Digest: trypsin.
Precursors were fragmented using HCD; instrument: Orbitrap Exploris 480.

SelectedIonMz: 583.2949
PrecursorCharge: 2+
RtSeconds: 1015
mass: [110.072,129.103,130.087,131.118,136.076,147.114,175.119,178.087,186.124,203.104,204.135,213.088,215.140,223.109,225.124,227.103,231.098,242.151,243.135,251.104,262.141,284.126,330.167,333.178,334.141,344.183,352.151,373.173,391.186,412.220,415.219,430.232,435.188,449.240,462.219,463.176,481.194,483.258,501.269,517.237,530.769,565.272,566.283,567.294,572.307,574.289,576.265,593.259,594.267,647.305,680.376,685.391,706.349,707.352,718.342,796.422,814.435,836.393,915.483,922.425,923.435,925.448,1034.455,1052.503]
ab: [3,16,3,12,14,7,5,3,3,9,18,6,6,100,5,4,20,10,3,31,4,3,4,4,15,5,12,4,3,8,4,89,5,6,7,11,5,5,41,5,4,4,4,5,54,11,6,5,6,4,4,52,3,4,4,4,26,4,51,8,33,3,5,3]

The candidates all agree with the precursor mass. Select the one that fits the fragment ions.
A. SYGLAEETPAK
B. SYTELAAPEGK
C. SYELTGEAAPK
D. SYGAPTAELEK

SYTELAAPEGK, listed as B. The number of matched b and y ions is 3 for A, 12 for B, 6 for C and 3 for D.

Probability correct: 0.99
Peak labels: {"y1": 147.114, "y2": 204.135, "y3": 333.178, "y4": 430.232, "y5": 501.269, "y6": 572.307, "y7": 685.391, "y8": 814.435, "y9": 915.483, "b2": 251.104, "b3": 352.151, "b4": 481.194, "y1-H2O": 129.103, "y1-NH3": 130.087, "y2-H2O": 186.124, "y4-H2O": 412.220, "y5-H2O": 483.258, "y8-H2O": 796.422, "y9-H2O²⁺": 449.240, "y10-H2O²⁺": 530.769, "b3-H2O": 334.141, "b5-H2O": 576.265, "b6-H2O": 647.305, "b7-H2O": 718.342, "a2": 223.109, "parent-H2O²⁺": 574.289, "internal TE-CO": 203.104, "internal TE-H2O": 213.088, "internal EL-CO": 215.140, "internal EL-H2O": 225.124, "internal PE": 227.103, "internal TE": 231.098, "internal EL": 243.135, "internal PEG": 284.126, "internal TEL": 344.183, "internal TELA": 415.219, "imm Y": 136.076}